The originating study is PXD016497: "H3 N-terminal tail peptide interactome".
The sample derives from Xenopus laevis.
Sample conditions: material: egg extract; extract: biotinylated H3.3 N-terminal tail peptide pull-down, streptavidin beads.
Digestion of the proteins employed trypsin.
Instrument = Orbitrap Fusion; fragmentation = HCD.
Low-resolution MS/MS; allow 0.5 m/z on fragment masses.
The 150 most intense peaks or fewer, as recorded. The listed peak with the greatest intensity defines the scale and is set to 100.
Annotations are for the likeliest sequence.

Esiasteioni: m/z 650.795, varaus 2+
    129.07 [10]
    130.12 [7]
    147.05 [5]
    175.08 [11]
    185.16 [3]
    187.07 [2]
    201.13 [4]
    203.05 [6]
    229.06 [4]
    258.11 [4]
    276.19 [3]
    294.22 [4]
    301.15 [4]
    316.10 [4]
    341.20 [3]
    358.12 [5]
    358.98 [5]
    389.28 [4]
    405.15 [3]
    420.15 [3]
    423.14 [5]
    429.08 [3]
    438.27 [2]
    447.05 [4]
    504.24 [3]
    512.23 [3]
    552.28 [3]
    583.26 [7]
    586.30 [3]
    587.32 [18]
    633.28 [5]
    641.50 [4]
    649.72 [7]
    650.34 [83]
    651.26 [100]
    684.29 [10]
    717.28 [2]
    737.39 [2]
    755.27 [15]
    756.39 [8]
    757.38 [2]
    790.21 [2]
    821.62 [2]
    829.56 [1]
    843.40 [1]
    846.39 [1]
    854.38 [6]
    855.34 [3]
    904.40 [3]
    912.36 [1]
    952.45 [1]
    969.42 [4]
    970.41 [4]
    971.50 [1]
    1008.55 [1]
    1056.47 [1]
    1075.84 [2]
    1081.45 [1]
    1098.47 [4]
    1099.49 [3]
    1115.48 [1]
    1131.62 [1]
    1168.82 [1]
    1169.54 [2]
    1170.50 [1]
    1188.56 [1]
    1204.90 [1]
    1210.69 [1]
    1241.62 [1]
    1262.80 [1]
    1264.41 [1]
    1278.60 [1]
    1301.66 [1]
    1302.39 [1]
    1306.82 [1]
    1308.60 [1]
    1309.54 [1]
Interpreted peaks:
* 175.08 = y1 or a2
* 185.16 = b2-H2O
* 203.05 = b2
* 429.08 = b4-H2O
* 447.05 = b4
* 512.23 = y4
* 583.26 = y5
* 684.29 = y6
* 737.39 = y7-H2O
* 755.27 = y7
* 756.39 = y7 isotope
* 854.38 = y8
* 855.34 = y8 isotope
* 952.45 = y9-NH3
* 969.42 = y9
* 1081.45 = y10-NH3
* 1098.47 = y10
* 1099.49 = y10 isotope
* 1169.54 = y11
* 1170.50 = y11 isotope
ID: MAEDVATASSYR (firm, 99%)
Mods: none
Chemical formula: C53H85N15O21S
Intensity explained: 22%
Residues the ladder does not order: S9-R12